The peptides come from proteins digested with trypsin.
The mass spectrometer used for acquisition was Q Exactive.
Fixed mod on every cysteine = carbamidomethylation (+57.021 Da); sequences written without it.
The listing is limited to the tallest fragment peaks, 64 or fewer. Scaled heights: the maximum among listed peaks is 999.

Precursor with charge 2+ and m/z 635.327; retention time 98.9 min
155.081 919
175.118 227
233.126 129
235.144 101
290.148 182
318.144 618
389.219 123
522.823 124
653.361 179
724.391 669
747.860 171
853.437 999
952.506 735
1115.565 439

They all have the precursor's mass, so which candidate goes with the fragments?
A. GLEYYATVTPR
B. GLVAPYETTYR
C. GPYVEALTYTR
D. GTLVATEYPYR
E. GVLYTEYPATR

Option C, GPYVEALTYTR. In terms of matched b and y ions, the counts are 1 for A, 1 for B, 8 for C, 1 for D and 1 for E.

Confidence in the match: 0.99
Assignments:
ion	m/z
y(1)	175.118
y(5)	653.361
y(6)	724.391
y(7)	853.437
y(8)	952.506
y(9)	1115.565
b(2)	155.081
b(3)	318.144
a(3)	290.148